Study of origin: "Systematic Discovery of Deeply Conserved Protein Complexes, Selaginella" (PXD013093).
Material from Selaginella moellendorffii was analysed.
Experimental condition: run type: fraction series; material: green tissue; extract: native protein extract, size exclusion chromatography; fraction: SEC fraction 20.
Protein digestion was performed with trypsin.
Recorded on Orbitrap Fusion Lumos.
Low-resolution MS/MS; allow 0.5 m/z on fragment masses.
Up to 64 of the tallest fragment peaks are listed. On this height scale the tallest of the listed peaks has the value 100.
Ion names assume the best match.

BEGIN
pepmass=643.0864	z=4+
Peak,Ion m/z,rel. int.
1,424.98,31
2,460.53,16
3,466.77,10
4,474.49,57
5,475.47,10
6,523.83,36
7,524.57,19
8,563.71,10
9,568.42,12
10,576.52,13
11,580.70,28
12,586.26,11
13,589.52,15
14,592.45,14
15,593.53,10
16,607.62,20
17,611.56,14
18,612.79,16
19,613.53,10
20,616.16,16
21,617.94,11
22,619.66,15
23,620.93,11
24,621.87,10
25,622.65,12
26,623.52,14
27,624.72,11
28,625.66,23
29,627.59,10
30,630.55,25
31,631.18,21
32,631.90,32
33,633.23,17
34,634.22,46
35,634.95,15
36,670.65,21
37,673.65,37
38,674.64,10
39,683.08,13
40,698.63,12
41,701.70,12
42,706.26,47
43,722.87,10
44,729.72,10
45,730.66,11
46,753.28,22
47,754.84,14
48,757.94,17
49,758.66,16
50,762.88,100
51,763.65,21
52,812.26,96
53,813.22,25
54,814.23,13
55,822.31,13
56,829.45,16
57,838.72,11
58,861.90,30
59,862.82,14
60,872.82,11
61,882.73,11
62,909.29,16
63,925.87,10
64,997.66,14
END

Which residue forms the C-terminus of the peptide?
It is arginine (R).

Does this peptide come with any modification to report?
No reportable modification.

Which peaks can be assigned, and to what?
424.98: b8^2+; 474.49: b9^2+; 523.83: b10^2+; 592.45: b5; 616.16: b12^2+; 670.65: y12^2+; 673.65: b13^2+; 706.26: y13^2+; 722.87: b14^2+; 762.88: y14^2+ or y22^3+; 812.26: y15^2+; 909.29: b17^2+; 997.66: y9

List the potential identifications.
HFVAHGAQVVIADVQDELGSHLAR - confident

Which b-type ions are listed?
b5, b8, b9, b10, b12, b13, b14 and b17.